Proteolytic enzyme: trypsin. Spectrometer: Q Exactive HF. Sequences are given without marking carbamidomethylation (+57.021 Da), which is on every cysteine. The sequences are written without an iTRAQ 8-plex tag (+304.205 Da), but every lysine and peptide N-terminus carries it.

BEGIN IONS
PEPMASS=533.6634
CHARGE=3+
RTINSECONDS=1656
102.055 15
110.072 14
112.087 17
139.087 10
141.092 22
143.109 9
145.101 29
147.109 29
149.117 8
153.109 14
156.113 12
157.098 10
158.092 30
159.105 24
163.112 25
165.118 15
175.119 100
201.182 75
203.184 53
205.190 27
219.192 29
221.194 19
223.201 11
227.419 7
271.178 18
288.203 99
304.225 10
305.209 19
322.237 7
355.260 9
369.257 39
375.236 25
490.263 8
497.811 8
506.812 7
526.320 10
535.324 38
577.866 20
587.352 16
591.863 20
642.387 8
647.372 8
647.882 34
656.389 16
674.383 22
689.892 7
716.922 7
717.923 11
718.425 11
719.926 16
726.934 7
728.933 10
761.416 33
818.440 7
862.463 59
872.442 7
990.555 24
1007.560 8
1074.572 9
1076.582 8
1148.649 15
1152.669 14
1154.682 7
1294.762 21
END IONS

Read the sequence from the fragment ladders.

Since the precursor at m/z 533.6634 has charge 3+, its neutral mass is 1597.968 Da.

Start at 19.018 (water plus a proton) and follow the y series from the C-terminus:
y1 175.119: +156.101 = R
y2 288.203: +113.084 = L/I
y? 587.352: +299.149 = a gap that fits L/I + W (order open)
y? 674.383: +87.031 = S
y? 761.416: +87.033 = S
y? 862.463: +101.047 = T
Step from the final y ion to the whole peptide (MH+): 736.51 = K(+304.21) with the terminal +304.21

Together the steps give KTSS[299.149 Da]LR, with each open stretch written as its mass. Leu and Ile weigh the same, so both are written L.

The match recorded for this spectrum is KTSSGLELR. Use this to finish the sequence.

Gap 299.149 -> GLE (299.148)
Its calculated mass is 1597.961 Da, and the precursor gives 1597.968.

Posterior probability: 0.90
Annotation:
175.119 → y_1 +R
288.203 → y_2 +L
587.352 → y_5 +GLE
674.383 → y_6 +S
761.416 → y_7 +S
862.463 → y_8 +T
369.257 → b_1^2+ +K
506.812 → b_4^2+ +TSS
535.324 → b_5^2+ +G
591.863 → b_6^2+ +L
656.389 → b_7^2+ +E
158.092 → y_1-NH3
271.178 → y_2-NH3
497.811 → b_4-H2O^2+
526.320 → b_5-H2O^2+
647.882 → b_7-NH3^2+
102.055 → imm. E
112.087 → imm. R-NH3